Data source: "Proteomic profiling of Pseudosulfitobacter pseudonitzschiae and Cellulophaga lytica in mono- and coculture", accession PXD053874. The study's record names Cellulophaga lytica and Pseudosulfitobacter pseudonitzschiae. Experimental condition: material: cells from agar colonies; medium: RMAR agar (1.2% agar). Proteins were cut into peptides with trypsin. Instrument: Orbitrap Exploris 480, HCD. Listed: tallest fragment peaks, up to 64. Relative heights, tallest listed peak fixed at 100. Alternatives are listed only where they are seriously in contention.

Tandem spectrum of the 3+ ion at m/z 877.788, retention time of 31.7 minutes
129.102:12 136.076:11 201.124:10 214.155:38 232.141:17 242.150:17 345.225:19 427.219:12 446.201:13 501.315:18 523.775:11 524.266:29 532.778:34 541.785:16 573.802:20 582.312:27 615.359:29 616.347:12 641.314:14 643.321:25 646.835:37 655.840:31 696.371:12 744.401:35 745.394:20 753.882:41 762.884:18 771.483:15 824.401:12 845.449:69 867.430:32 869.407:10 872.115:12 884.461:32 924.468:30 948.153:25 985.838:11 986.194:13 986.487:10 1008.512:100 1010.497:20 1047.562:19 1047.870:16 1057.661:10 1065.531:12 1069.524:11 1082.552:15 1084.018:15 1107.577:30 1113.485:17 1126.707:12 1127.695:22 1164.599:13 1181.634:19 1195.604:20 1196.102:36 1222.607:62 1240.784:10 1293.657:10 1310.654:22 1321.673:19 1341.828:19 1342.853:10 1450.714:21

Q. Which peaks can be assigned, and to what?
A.
mz,ion
136.076,immonium Y
201.124,int. TV
214.155,a2
232.141,y2
242.150,b2
345.225,y3
427.219,int. PTVE
501.315,y5
532.778,b10-H2O++
541.785,b10++
582.312,b11-H2O++
615.359,y6
641.314,int. PTVEVD
646.835,b12-H2O++
655.840,b12++
696.371,b6-NH3
744.401,y7
753.882,b14-H2O++
762.884,b14++
845.449,y8
867.430,b8-NH3
872.115,prec-NH3+++
884.461,b8
1008.512,y9
1065.531,b10-NH3
1082.552,b10
1107.577,y10
1164.599,b11-NH3
1181.634,b11
1195.604,y22++
1196.102,y22++ iso1
1222.607,y11
1293.657,b12-NH3
1321.673,y12
1450.714,y13

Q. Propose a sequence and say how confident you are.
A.
1. QILDSRGNPTVEVDVYTENGVLGR 0.99

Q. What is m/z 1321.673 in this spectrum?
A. For m/z 1321.673, the assignment is y12: the last 12 residues (VDVYTENGVLGR), charge 1+.

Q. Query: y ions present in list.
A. y2, y3, y5, y6, y7, y8, y9, y10, y11, y12, y13 and y22.

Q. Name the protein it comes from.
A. Enolase (eno, F0RF21, Cellulophaga lytica), residues 11 to 34.